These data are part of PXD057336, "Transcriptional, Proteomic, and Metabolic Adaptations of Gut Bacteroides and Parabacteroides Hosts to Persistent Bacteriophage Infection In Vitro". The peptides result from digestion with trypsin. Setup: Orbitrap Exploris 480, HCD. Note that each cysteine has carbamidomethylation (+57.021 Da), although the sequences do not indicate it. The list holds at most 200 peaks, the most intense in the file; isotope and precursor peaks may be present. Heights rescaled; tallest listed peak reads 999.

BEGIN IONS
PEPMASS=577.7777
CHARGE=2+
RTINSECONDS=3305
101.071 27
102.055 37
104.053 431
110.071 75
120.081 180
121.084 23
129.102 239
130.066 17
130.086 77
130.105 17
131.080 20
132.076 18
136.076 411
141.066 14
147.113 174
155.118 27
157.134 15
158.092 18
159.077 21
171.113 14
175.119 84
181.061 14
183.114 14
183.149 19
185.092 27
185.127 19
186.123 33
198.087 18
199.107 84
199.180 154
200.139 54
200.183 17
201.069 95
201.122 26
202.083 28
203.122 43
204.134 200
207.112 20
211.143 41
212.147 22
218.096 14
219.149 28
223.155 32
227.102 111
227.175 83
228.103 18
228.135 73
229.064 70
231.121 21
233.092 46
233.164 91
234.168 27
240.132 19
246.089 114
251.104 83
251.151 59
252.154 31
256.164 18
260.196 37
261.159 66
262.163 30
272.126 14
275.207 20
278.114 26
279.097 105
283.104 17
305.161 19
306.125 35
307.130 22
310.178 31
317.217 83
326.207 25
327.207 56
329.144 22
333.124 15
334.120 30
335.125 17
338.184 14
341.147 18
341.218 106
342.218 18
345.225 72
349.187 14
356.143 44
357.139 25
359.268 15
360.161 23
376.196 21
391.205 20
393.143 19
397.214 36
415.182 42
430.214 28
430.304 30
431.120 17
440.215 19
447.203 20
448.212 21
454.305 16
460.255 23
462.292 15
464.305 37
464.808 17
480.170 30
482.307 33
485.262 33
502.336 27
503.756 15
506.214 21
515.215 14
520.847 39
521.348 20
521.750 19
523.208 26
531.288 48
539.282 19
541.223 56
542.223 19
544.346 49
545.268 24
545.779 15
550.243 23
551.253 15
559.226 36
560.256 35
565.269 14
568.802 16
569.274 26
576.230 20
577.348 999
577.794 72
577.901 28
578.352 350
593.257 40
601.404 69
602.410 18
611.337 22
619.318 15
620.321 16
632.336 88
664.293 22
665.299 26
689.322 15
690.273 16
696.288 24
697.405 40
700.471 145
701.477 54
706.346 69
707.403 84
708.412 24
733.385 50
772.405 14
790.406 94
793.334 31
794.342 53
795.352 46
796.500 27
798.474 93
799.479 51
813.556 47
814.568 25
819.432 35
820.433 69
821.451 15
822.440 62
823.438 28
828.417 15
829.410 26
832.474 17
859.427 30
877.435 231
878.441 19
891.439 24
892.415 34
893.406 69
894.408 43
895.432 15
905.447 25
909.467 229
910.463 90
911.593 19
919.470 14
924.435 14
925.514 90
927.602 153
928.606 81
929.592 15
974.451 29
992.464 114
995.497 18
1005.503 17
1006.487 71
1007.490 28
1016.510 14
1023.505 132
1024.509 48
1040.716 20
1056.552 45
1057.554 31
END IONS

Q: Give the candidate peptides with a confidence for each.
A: MNSDYNLIGK
Posterior probability: 0.99
Runners-up: none close

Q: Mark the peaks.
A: 104.053 imm M, 136.076 imm Y, 129.102 y1-H2O, 909.467 y8, 204.134 y2, 147.113 y1, 1023.505 y9, 246.089 b2, 910.463 y8 13C, 707.403 y6, 317.217 y3, 130.086 y1-NH3, 1006.487 y9-NH3, 229.064 b2-NH3, 822.440 y7, 544.346 y5, 1024.509 y9 13C, 186.123 y2-H2O, 480.170 int NSDY, 430.304 y4, 823.438 y7 13C, 1007.490 y9-NH3 13C, 569.274 parent-NH3^2, 708.412 y6 13C, 393.143 int DYN, 431.120 b4-NH3, 1005.503 y9-H2O, 130.105 y1-H2O 13C, 333.124 b3, 218.096 a2
Another precursor seems to contribute: ILNIVVVQKK/2 at m/z 577.39, with 227.175 b2, 275.207 y2, 341.218 b3, 454.305 b4, 502.336 y4, 601.404 y5, 700.471 y6, 813.556 y7, 927.602 y8